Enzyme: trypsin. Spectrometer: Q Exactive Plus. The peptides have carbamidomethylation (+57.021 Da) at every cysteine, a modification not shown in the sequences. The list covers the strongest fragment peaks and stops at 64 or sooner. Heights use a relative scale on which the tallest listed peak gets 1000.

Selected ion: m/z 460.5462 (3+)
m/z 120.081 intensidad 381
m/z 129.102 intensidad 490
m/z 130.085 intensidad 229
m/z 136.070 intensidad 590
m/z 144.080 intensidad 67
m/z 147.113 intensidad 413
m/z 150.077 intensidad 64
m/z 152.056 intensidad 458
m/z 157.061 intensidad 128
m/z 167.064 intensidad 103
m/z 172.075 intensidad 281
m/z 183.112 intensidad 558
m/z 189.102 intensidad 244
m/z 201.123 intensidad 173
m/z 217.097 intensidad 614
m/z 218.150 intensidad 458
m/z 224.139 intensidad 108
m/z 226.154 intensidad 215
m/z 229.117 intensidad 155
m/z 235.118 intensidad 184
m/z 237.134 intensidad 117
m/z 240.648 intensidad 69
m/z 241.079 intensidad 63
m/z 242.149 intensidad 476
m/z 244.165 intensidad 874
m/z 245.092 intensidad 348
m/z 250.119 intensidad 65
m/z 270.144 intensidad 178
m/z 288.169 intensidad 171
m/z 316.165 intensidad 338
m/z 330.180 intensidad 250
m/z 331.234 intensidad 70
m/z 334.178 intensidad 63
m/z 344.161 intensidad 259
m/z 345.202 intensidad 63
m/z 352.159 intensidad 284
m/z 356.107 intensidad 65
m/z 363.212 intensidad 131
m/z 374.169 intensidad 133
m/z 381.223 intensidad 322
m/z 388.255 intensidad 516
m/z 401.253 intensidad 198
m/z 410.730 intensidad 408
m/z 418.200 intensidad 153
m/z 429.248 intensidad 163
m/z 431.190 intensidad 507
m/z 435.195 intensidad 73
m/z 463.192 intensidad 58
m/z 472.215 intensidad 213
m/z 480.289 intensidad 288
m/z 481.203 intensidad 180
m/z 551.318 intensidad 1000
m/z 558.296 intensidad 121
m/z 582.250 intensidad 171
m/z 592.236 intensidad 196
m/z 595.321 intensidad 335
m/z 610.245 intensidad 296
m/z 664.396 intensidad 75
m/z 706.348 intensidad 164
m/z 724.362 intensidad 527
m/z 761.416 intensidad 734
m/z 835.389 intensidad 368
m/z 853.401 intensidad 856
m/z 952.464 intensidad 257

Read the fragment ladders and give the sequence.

Precursor m/z 460.5462 at 3+ works out to 1378.617 Da neutral mass.

The y ions, taken from the C-terminus, build up from water plus a proton (19.018):
y1 147.113: +128.095 = K
y2 244.165: +97.052 = P
y3 381.223: +137.058 = H
y4 480.289: +99.066 = V
y5 595.321: +115.032 = D
y6 724.362: +129.041 = E
y7 853.401: +129.039 = E
y8 952.464: +99.063 = V
The whole peptide (MH+) lies 427.16 above the last y ion, matching an open gap

Sequence with mass gaps: <gap 427.16>VEEDVHPK.

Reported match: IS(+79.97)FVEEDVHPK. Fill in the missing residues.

427.16: IS(+79.97)F, 427.151 by calculation
Calculated mass 1378.617 Da; observed 1378.617 Da.

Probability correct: 0.99
Matched peaks: [(147.113, "y1"), (244.165, "y2"), (381.223, "y3"), (480.289, "y4"), (240.648, "y4++"), (595.321, "y5"), (724.362, "y6"), (853.401, "y7"), (952.464, "y8"), (129.102, "y1-H2O"), (130.085, "y1-NH3"), (226.154, "y2-H2O"), (363.212, "y3-H2O"), (706.348, "y6-H2O"), (835.389, "y7-H2O"), (418.200, "y7-H2O++"), (183.112, "b2-H3PO4"), (330.180, "b3-H3PO4"), (429.248, "b4-H3PO4"), (558.296, "b5-H3PO4"), (352.159, "internal DVH"), (481.203, "internal EDVH"), (120.081, "immonium F")]